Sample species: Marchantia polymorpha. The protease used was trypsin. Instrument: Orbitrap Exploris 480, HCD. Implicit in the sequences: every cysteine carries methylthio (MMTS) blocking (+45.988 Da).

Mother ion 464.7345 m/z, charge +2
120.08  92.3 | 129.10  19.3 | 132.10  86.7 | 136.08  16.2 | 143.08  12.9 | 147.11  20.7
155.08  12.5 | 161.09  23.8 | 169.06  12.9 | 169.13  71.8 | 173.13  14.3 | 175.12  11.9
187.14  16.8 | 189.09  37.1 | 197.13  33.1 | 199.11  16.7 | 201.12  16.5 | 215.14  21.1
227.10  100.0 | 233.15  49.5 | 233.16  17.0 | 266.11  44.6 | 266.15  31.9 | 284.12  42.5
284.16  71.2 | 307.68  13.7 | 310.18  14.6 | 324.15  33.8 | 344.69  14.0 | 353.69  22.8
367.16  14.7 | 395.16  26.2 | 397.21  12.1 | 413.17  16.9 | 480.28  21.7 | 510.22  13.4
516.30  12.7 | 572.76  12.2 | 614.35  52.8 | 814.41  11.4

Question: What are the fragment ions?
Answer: y1 (132.10); y2 (233.15); y5 (516.30); b3 (284.12); b4 (413.17); b5 (510.22); y2-H2O (215.14); b2-H2O (169.06); b3-H2O (266.11); b4-H2O (395.16); internal-PVS-H2O (266.15); internal-PVS (284.16); internal-PEP (324.15)

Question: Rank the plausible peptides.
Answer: EGPEPVSTL [99%]